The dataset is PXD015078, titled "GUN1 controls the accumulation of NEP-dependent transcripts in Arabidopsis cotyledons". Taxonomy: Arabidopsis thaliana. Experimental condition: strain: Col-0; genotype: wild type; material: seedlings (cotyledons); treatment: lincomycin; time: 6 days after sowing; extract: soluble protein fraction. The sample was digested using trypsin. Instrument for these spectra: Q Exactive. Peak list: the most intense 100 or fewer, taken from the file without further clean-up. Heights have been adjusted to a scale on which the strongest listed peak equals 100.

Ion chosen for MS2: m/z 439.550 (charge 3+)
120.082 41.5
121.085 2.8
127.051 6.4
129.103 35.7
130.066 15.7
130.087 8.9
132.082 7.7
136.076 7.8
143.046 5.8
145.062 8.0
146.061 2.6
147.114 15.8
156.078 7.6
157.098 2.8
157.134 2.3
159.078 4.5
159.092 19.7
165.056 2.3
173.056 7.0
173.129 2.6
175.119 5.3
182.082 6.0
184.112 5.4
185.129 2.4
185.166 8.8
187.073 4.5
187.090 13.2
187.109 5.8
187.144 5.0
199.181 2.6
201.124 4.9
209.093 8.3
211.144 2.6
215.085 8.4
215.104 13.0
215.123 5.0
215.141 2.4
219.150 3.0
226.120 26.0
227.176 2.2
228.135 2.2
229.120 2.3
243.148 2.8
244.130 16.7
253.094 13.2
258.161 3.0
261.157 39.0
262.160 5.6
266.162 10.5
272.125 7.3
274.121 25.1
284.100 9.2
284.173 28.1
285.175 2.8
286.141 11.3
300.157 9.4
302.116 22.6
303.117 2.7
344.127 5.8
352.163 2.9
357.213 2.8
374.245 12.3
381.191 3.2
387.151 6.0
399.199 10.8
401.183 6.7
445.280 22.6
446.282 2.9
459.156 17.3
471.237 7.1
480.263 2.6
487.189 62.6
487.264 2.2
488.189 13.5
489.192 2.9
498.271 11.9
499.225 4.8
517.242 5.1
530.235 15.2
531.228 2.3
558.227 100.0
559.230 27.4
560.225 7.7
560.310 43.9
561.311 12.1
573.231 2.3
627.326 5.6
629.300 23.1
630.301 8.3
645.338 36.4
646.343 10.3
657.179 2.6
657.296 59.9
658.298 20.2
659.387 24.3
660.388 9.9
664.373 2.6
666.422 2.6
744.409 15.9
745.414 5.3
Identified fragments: [(147.11, "y1+ +K"), (284.17, "y2+ +H"), (399.20, "y3+ +D"), (498.27, "y4+ +V"), (645.34, "y5+ +F"), (744.41, "y6+ +V"), (173.06, "b2+ +DG"), (272.13, "b3+ +V"), (387.15, "b4+ +D"), (573.23, "b5+ +W"), (129.10, "y1-H2O+"), (130.09, "y1-NH3+"), (266.16, "y2-H2O+"), (381.19, "y3-H2O+"), (480.26, "y4-H2O+"), (627.33, "y5-H2O+"), (145.06, "a2+"), (244.13, "a3+"), (352.16, "int VDH"), (401.18, "int VDW"), (120.08, "imm. F"), (159.09, "imm. W"), (121.09, "imm. F M+1"), (285.18, "y2+ M+1"), (646.34, "y5+ M+1"), (745.41, "y6+ M+1")]
Best hit: DGVDWVFVDHK
Probability correct: 0.99
Molecular formula: C61H85N15O18
Calculated monoisotopic mass: 1315.6197 Da
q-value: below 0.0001
Observed mass: 1315.628 Da
Residues whose order the peaks leave open: D1-G2